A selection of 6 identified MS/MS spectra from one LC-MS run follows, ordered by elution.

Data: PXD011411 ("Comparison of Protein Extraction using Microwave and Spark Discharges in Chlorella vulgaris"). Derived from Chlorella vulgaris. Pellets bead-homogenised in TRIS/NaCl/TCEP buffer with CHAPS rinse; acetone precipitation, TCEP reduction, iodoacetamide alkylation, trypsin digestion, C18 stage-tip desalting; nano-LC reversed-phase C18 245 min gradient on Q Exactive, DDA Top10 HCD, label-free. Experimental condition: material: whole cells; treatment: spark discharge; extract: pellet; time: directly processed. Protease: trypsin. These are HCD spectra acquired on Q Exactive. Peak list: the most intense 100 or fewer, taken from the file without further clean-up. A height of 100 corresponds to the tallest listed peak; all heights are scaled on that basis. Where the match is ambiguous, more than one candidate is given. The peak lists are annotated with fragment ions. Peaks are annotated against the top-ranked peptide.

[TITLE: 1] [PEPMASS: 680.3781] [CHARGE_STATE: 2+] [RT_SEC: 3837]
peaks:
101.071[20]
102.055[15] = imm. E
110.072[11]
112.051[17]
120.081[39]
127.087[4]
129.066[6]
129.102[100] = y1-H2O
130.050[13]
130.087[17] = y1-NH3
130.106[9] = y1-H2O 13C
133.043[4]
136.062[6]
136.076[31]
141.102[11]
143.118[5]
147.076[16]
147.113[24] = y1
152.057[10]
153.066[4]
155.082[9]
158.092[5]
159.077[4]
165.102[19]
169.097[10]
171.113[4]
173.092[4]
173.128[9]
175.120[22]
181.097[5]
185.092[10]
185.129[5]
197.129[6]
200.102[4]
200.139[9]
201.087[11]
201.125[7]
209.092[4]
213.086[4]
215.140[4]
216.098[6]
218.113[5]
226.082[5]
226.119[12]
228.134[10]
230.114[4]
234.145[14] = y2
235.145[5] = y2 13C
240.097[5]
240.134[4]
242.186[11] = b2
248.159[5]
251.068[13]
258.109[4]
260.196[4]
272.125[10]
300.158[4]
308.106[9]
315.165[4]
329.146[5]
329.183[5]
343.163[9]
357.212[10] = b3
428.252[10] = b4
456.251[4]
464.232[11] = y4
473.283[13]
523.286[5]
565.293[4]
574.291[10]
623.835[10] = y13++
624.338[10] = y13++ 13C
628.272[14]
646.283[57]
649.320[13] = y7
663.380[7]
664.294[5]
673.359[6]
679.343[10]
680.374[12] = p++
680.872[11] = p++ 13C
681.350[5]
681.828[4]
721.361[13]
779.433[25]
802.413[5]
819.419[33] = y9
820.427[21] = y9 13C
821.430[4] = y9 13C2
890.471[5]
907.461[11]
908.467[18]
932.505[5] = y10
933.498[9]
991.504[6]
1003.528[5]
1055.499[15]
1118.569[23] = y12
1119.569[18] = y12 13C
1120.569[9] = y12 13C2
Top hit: IKDALGLGGATESK (confidence 99%)
Theoretical neutral mass: 1358.7405 Da

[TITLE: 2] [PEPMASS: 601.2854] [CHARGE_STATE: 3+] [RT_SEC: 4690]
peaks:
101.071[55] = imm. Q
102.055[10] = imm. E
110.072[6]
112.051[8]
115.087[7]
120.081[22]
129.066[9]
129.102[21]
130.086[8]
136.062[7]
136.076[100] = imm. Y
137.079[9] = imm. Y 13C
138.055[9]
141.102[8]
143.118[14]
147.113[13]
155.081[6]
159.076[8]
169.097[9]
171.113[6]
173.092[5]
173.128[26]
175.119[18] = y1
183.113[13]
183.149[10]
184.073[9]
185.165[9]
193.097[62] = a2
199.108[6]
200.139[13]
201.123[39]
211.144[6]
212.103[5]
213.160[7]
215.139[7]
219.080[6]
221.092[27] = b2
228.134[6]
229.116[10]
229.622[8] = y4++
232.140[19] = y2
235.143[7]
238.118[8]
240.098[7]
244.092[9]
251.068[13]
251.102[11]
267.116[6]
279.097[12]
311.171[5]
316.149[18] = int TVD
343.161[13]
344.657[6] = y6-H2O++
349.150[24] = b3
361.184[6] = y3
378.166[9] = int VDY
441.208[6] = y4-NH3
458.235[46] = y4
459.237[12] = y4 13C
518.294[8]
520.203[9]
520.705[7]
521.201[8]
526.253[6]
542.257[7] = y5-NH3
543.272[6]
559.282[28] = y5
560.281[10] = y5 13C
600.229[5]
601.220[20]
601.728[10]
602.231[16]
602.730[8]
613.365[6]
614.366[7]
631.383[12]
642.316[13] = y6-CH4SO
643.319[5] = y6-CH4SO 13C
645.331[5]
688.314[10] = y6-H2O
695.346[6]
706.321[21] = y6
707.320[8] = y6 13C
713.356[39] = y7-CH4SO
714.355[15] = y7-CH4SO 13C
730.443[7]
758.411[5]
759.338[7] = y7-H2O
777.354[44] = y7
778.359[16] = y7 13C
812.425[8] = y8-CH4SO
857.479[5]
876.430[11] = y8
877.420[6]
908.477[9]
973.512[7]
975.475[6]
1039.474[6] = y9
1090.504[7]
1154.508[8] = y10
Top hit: GYQVTVDYVAM[Oxidation]TPEGR (confidence 99%)
Theoretical neutral mass: 1800.8353 Da

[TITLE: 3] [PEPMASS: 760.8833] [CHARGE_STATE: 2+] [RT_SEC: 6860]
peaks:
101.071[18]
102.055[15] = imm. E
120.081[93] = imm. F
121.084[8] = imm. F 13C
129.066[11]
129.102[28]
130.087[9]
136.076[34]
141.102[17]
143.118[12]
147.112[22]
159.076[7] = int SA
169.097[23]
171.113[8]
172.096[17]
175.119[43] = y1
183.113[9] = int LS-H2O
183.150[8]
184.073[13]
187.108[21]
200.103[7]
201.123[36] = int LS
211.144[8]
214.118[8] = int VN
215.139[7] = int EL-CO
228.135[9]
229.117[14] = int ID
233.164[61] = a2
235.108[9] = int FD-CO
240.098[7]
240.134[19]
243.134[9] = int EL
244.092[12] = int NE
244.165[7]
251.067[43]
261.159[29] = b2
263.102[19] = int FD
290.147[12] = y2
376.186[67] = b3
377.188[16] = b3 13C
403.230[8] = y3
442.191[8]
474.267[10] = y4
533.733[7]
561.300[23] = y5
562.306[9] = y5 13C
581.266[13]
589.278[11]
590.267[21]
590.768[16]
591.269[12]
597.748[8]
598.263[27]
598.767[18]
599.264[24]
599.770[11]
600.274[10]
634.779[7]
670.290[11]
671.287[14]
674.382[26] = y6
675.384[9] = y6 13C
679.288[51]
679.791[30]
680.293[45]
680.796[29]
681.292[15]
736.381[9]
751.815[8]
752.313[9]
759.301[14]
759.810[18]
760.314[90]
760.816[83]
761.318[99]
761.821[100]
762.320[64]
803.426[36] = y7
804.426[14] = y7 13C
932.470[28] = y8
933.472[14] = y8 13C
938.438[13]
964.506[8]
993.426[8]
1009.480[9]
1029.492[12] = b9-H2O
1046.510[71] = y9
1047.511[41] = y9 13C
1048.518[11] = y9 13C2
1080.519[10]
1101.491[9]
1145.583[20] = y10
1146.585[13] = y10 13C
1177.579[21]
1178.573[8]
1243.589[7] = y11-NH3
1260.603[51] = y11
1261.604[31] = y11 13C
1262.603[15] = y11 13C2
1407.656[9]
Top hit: IFDVNEELSAIDR (confidence 99%)
Theoretical neutral mass: 1519.7518 Da

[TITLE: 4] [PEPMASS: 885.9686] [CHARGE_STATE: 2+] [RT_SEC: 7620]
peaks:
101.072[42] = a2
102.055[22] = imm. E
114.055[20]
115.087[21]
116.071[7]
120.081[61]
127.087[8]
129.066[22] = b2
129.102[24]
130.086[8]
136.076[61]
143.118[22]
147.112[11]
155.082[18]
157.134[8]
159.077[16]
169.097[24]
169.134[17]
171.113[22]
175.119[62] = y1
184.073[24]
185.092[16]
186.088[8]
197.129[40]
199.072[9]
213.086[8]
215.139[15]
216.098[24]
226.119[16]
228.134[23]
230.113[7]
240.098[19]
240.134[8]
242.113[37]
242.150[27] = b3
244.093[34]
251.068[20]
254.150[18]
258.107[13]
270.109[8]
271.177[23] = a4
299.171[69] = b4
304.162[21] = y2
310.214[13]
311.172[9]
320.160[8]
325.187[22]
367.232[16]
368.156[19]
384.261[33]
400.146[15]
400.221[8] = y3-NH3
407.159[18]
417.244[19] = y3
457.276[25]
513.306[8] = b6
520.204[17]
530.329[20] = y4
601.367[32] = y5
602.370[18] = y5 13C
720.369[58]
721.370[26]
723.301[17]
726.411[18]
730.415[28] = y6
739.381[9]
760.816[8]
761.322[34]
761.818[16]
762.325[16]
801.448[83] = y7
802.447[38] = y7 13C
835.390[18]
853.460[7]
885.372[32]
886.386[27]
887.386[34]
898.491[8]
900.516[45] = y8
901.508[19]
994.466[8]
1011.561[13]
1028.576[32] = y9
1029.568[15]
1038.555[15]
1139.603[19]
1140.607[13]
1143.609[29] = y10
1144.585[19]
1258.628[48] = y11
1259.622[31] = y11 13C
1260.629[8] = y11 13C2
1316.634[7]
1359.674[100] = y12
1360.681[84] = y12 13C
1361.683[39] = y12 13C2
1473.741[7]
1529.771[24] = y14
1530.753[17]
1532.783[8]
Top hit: GALGLTDDQVAEALLER (confidence 99%)
Theoretical neutral mass: 1769.9159 Da

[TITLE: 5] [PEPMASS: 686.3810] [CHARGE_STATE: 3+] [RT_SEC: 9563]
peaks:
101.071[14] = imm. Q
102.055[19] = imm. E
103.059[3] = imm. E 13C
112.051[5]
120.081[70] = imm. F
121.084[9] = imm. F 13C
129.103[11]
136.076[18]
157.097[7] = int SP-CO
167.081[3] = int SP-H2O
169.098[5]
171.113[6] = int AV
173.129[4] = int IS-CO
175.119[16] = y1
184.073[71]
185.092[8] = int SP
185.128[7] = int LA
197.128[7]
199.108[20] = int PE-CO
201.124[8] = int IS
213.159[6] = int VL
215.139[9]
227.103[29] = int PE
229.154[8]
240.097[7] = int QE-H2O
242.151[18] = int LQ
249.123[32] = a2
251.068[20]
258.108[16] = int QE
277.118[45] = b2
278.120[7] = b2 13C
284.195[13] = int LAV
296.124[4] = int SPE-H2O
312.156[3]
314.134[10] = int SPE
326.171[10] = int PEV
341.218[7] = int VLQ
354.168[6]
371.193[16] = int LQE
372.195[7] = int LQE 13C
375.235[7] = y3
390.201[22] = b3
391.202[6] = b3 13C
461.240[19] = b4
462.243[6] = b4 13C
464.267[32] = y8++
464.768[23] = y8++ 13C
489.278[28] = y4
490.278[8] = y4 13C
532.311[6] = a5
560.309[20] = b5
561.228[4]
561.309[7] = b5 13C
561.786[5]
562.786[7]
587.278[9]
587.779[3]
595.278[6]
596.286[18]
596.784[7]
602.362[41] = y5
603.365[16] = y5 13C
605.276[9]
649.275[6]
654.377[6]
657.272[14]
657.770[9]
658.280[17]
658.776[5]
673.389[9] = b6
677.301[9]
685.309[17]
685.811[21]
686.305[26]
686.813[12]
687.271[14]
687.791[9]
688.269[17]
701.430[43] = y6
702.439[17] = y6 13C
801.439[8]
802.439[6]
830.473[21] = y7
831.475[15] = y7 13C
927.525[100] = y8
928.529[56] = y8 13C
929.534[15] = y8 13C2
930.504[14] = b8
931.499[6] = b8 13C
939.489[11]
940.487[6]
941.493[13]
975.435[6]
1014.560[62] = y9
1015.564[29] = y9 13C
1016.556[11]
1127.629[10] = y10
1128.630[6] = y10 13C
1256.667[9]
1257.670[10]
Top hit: FELAVLQEISPEVLNSIR (confidence 99%)
Theoretical neutral mass: 2056.1205 Da

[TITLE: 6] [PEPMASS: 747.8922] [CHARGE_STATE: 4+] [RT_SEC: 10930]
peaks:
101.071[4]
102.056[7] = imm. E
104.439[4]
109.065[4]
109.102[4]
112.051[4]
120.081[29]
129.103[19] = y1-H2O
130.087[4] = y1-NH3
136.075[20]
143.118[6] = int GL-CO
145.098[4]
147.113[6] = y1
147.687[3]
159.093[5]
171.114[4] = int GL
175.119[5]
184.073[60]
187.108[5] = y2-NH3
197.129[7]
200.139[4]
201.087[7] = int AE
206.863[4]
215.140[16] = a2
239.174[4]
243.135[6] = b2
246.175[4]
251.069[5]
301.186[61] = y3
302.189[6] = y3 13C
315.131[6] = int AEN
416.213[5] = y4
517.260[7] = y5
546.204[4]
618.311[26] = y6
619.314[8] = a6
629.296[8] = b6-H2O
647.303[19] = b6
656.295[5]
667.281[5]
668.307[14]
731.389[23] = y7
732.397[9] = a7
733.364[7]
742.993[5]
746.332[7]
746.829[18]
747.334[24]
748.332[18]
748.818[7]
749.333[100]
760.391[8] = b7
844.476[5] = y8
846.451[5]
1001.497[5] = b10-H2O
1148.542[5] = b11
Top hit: IESM[Oxidation]GLLSTAENLGLLTAAENLLTTDPGK (confidence 90%)
Theoretical neutral mass: 2987.5373 Da